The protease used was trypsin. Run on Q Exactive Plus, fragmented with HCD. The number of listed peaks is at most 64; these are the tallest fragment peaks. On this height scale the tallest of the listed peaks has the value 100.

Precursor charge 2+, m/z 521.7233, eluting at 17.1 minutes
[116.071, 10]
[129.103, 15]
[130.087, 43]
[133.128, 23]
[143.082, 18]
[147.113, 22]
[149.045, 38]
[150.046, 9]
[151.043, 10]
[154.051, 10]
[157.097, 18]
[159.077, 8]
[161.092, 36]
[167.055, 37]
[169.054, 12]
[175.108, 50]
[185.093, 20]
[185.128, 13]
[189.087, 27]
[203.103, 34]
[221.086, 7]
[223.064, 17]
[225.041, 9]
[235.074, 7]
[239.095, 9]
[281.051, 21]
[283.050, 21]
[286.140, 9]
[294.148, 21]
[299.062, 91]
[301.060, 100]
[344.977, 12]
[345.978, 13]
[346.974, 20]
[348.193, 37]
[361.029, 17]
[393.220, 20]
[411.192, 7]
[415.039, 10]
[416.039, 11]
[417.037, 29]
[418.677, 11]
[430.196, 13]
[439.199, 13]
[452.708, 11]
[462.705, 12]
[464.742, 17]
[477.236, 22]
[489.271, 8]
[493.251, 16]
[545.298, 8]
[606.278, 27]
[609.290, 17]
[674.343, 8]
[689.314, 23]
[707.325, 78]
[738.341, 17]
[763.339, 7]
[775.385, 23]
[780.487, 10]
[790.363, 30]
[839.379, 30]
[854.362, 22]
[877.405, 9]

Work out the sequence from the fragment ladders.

Precursor: m/z 521.7233; charge: 2+; neutral mass: 1041.432 Da.

y ions: C-terminus first, starting mass water plus a proton (19.018):
y1 185.128: +166.110 = R(+10.01)
y2 348.193: +163.065 = Y
y3 477.236: +129.043 = E
y4 606.278: +129.042 = E
y5 707.325: +101.047 = T
y6 854.362: +147.037 = M(+15.99)
From: last y ion; to: whole peptide (MH+); difference: 188.08 = a gap that could be G + M, or S + T

Together the steps give (188.08 Da)M(+15.99)TEEYR(+10.01), with each open stretch written as its mass.

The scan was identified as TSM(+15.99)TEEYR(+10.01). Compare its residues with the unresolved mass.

188.08 = TS (calculated 188.080)
Its calculated mass is 1041.431 Da, and the precursor gives 1041.432.

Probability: 0.99
Annotation: a2 = 161.09; y1 = 185.13; b2 = 189.09; y2 = 348.19; y6-H2O++ = 418.68; y3 = 477.24; y4 = 606.28; y5-H2O = 689.31; y5 = 707.33; y6-CH4SO = 790.36; y6 = 854.36